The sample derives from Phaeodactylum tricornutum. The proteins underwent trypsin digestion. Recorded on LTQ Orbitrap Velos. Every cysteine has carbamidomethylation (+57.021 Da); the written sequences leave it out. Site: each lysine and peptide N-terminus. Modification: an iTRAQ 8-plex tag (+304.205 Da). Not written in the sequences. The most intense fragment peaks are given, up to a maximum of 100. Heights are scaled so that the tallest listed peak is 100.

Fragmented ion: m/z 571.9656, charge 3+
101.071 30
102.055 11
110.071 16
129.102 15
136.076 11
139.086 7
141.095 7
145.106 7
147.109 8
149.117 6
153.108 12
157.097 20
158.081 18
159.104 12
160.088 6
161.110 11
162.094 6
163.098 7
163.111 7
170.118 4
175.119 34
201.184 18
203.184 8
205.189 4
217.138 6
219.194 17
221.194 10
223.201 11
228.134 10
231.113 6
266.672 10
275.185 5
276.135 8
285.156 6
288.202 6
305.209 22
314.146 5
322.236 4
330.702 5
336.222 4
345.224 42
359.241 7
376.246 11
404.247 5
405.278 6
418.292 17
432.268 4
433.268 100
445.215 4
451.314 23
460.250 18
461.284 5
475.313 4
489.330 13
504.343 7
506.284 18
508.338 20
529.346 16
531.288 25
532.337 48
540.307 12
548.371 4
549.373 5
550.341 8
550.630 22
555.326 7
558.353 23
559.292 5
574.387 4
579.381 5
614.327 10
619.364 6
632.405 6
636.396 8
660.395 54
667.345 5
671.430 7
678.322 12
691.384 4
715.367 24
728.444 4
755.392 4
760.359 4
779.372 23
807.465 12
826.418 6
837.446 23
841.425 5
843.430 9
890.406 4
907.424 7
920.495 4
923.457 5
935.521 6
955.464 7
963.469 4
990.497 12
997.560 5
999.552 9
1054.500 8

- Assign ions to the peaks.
  - immonium Q, 101.071
- y1, 175.119
- y2, 288.202
- whole tag, 305.209
- y3, 345.224
- a1, 405.278
- b1, 433.268
- y8-H2O++, 445.215
- y4, 460.250
- a2, 504.343
- y5, 531.288
- b2, 532.337
- precursor-CH4SO+++, 550.630
- y6-CH4SO, 614.327
- a3, 632.405
- b3, 660.395
- y6, 678.322
- y7-CH4SO, 715.367
- y7, 779.372
- b4, 807.465
- y8-CH4SO, 843.430
- y8-NH3, 890.406
- y8, 907.424
- b5, 935.521
- y9-CH4SO, 990.497
- y9, 1054.500

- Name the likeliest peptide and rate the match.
  QVQFQTM[+15.9949]AN[+0.9840]GLR
Confidence in the match: firm
Could also be: n/a